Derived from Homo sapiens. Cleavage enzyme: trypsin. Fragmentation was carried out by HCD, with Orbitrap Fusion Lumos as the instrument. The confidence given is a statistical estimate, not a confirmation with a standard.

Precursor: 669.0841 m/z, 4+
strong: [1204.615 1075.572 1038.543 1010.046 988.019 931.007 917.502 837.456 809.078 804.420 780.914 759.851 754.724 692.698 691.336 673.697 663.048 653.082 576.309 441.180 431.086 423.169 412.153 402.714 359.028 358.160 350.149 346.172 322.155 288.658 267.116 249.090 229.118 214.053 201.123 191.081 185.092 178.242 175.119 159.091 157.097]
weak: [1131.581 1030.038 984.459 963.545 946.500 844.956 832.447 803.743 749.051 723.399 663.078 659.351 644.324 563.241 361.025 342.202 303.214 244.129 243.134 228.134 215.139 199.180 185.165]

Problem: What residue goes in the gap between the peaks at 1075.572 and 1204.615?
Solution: That is a gap of 129.043, so it matches glutamate (E) (residue mass 129.043).

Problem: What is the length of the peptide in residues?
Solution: Residue count: 23.

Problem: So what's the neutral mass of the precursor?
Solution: Computed: 2672.307 Da. Method: (m/z − 1.00728) × 4.

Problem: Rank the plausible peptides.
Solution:
* TM(ox)YWTDSVLDKIESALLDGSERK (very strong)

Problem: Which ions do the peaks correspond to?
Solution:
- 159.091: imm. W
- 185.092: b2-CH4SO+
- 201.123: internal LD-CO
- 215.139: internal IE-CO
- 229.118: internal LD
- 243.134: internal IE
- 244.129: internal DK
- 249.090: b2+
- 288.658: y5++
- 303.214: y2+
- 322.155: internal YW-CO
- 342.202: internal LLD
- 346.172: y6++
- 350.149: internal YW
- 402.714: y7++
- 412.153: b3+
- 576.309: y5+
- 653.082: prec-CH4SO++++
- 659.351: y12++
- 691.336: y6+
- 692.698: y19+++
- 723.399: y13++
- 754.724: y20+++
- 780.914: y14++
- 804.420: y7+
- 809.078: y21+++
- 837.456: y15++
- 917.502: y8+
- 988.019: y18++
- 1030.038: y19-NH3++
- 1038.543: y19++
- 1075.572: y10+
- 1131.581: y20++
- 1204.615: y11+

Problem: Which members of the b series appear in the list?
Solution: b2 and b3.

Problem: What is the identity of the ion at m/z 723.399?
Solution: What appears at m/z 723.399 is y13++, namely the last 13 residues (KIESALLDGSERK), charge 2+.

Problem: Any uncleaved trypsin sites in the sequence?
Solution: The sequence shows 2: after K11 and R22.